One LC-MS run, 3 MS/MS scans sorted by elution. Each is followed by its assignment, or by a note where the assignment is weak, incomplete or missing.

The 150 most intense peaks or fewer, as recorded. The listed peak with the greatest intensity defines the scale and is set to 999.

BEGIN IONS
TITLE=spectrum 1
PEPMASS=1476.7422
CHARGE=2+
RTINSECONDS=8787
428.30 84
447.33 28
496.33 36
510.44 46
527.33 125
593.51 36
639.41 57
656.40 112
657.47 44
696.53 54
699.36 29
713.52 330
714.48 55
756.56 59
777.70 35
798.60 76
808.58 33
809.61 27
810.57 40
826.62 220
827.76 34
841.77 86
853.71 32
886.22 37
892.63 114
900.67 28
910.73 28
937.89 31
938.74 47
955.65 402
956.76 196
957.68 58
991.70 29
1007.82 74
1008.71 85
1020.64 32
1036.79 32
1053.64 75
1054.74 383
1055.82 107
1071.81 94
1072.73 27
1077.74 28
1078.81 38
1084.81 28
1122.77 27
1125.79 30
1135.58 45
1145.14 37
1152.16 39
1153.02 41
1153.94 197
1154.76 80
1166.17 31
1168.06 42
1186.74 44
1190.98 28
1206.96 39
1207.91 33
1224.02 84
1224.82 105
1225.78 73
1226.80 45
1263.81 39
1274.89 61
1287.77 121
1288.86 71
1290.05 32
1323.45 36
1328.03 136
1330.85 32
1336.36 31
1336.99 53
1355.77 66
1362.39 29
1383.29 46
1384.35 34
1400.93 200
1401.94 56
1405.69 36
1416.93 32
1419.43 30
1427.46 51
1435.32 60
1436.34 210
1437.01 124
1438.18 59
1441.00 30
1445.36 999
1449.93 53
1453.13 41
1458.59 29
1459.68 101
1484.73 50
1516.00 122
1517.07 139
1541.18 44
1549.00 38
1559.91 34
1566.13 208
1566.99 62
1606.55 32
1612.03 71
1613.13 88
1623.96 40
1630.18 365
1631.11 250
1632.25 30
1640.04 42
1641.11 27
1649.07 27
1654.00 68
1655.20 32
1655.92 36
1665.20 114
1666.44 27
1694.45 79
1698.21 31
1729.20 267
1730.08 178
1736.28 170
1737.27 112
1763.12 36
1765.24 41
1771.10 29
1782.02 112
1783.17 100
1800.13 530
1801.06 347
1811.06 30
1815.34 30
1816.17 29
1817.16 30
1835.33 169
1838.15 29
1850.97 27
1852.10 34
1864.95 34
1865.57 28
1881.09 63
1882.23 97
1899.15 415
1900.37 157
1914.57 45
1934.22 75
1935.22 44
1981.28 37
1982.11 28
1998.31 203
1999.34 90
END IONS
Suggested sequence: [Carbamidomethyl]-IQEVEGLEVVAVNDLTDDDM[Oxidation]LAHLLK [leaning, 75%] / another sequence or form [doubtful, 25%]
Ion assignments:
841.77  y7
956.76  y8 +D
1071.81  y9 +D
1186.74  y10 +D
1287.77  y11 +T
1400.93  y12 +L
1516.00  y13 +D
1630.18  y14 +N
1729.20  y15 +V
1800.13  y16 +A
1899.15  y17 +V
1998.31  y18 +V
1328.03  y24(2+)
428.30  b3 +[Carbamidomethyl]-IQE
656.40  b5 +VE
713.52  b6 +G
826.62  b7 +L
955.65  b8 +E
1054.74  b9 +V
1153.94  b10 +V
1224.82  b11 +A
1882.23  b17
1612.03  y14-18
1782.02  y16-18
1881.09  y17-18
1981.28  y18-17
639.41  b5-17
696.53  b6-17
808.58  b7-18
1036.79  b9-18
1649.07  b15-17
798.60  a7
1125.79  a10
657.47  b5 isotope
714.48  b6 isotope
827.76  b7 isotope
957.68  y8 isotope
1055.82  b9 isotope
1072.73  y9 isotope
1154.76  b10 isotope
1225.78  b11 isotope
1288.86  y11 isotope
1401.94  y12 isotope
1517.07  y13 isotope
1631.11  y14 isotope
1730.08  y15 isotope
1783.17  y16-18 isotope
1801.06  y16 isotope
1982.11  y18-17 isotope
1999.34  y18 isotope

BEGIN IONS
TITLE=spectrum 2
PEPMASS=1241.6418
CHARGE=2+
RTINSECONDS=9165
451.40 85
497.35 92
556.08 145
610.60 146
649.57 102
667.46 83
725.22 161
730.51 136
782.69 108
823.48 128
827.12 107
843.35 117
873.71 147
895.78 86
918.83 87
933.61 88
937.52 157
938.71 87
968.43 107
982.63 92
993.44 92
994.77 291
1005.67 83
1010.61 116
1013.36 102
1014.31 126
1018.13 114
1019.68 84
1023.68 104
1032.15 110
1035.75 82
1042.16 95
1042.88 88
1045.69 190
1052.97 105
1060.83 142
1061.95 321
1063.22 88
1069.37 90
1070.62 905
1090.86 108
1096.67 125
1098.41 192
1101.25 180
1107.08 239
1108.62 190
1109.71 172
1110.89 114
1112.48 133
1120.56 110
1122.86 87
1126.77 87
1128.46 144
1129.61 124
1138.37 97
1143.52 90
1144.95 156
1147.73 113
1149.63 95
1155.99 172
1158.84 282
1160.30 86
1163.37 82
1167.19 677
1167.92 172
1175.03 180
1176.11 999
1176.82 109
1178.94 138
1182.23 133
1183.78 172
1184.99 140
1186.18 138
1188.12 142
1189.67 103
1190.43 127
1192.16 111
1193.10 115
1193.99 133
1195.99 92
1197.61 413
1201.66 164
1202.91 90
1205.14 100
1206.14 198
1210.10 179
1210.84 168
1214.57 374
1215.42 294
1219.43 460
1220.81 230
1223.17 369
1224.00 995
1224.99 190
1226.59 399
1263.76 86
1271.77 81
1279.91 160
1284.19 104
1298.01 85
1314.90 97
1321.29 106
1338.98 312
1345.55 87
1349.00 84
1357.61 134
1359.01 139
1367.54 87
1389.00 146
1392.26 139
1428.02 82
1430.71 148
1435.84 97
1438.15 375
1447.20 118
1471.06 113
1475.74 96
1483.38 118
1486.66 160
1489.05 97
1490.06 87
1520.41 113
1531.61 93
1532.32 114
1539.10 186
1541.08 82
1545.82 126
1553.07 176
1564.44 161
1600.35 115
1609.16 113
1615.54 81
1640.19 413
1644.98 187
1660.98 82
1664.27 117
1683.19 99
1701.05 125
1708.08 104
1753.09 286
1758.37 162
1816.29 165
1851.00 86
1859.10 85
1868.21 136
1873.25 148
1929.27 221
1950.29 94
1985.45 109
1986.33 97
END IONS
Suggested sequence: unknown

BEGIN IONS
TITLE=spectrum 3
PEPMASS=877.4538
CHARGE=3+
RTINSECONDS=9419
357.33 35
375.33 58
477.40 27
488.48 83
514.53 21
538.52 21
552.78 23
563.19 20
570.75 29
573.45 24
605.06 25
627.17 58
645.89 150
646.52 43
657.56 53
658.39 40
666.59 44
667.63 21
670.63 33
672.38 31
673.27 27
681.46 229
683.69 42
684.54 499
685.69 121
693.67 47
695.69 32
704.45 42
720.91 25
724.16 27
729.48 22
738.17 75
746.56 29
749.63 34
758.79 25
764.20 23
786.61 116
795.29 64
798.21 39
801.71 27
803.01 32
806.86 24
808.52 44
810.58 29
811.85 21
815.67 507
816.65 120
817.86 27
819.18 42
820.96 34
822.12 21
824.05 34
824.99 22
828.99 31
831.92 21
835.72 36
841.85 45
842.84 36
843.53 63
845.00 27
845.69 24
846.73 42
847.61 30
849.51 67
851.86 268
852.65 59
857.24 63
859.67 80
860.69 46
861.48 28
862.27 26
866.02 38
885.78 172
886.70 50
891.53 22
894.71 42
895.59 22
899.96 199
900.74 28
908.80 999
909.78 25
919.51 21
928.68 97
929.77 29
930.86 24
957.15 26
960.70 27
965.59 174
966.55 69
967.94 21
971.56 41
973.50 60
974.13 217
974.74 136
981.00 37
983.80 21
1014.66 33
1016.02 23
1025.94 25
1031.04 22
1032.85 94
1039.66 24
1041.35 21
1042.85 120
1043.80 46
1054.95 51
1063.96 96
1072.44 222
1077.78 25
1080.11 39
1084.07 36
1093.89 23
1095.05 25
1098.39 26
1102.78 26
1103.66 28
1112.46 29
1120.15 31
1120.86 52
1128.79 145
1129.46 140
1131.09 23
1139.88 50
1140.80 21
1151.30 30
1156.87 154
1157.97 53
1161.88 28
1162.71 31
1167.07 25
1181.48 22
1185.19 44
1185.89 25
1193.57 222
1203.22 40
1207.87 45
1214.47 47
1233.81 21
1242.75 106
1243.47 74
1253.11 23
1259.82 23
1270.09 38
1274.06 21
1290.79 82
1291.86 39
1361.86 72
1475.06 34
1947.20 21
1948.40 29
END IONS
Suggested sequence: [Carbamidomethyl]-SGRDALEVFEEAINNIMPVLEVK [tentative, 50%] / SGRD[Carbamidomethyl]ALEVFEEAINNIMPVLEVK [doubtful, 10%] / another sequence or form [tentative, 40%]
Ion assignments, assuming the first:
488.48  y4
684.54  y6 +PV
815.67  y7 +M
928.68  y8 +I
1042.85  y9 +N
1156.87  y10 +N
657.56  b6
786.61  b7 +E
885.78  b8 +V
1032.85  b9 +F
1290.79  b11 +EE
645.89  b11(2+)
1361.86  b12 +A
681.46  b12(2+)
908.80  b16(2+)
1947.20  b17 +M
974.13  b17(2+)
1072.44  b19(2+) +PV
1193.57  b21(2+) +LE
1242.75  b22(2+) +V
666.59  y6-18
685.69  y6 isotope
816.65  y7 isotope
886.70  b8 isotope
929.77  y8 isotope
1043.80  y9 isotope
1157.97  y10 isotope
1291.86  b11 isotope
1948.40  b17 isotope

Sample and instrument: The material is from Staphylococcus aureus subsp. aureus str. Newman. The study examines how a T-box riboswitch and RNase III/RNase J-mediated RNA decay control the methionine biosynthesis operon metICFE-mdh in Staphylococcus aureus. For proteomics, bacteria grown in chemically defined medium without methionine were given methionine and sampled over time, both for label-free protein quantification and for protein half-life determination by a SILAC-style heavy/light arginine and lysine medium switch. The sample: strain: Newman; material: cells; medium: chemically defined medium without methionine; treatment: methionine addition after methionine deprivation; dose: 10 mM methionine; time: 60 min after methionine addition; method: Orbitrap Elite, label-free. The protease here was trypsin. Fragmentation type: CID. Fragment tolerance: 0.5 m/z.